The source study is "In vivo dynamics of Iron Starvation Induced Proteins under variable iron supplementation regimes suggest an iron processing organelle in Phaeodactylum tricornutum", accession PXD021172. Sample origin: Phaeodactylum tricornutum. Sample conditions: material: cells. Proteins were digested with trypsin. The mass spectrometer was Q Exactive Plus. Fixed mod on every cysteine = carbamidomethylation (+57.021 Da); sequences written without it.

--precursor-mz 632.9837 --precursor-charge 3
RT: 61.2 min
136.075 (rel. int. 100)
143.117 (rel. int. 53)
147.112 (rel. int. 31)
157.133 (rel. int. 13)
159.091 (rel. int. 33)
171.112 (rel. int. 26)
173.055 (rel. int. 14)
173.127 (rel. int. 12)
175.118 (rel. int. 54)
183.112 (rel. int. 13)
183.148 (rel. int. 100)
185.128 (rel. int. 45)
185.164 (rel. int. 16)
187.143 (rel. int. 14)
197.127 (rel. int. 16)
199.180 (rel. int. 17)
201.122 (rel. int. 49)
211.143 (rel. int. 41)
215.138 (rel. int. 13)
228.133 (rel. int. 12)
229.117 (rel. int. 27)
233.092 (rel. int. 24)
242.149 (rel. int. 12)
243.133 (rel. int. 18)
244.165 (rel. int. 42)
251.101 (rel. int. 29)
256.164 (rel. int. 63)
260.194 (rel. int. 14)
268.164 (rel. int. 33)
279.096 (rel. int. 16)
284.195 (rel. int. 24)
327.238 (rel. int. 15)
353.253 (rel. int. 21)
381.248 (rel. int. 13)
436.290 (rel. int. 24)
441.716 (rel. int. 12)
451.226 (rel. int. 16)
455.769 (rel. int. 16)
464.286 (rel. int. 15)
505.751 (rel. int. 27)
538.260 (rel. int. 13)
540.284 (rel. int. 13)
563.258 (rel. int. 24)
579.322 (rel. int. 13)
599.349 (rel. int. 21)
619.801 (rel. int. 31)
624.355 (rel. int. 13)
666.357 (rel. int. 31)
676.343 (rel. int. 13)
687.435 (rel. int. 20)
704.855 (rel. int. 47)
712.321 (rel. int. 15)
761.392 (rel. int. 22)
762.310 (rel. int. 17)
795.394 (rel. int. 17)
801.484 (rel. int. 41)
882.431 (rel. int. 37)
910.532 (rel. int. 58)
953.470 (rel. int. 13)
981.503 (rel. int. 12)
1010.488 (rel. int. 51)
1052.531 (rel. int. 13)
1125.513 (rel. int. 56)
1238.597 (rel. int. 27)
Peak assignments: 175.118 y1; 451.226 y3; 579.322 y4; 666.357 y5; 795.394 y6; 882.431 y7; 441.716 y7^2; 953.470 y8; 1010.488 y9; 505.751 y9^2; 1125.513 y10; 563.258 y10^2; 1238.597 y11; 619.801 y11^2; 676.343 y12^2; 704.855 y13^2; 761.392 y14^2; 540.284 y15^3; 279.096 b2; 251.101 a2; 268.164 internal PLG; 284.195 internal LGL; 381.248 internal PLGL; 136.075 imm Y
Best hit: YDPLGLLDGASESKFER
Estimated confidence: 99%
Calculated monoisotopic mass: 1895.9265 Da; Share of listed intensity explained: 41%; Cleavages seen: 14 of 16; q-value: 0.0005; Protein: Uncharacterized protein (PTTT1_LOCUS15334, A0A8J9T9Z0); Specificity: one end was not made by the enzyme; Residues whose order the peaks leave open: Y1-D2, F15-E16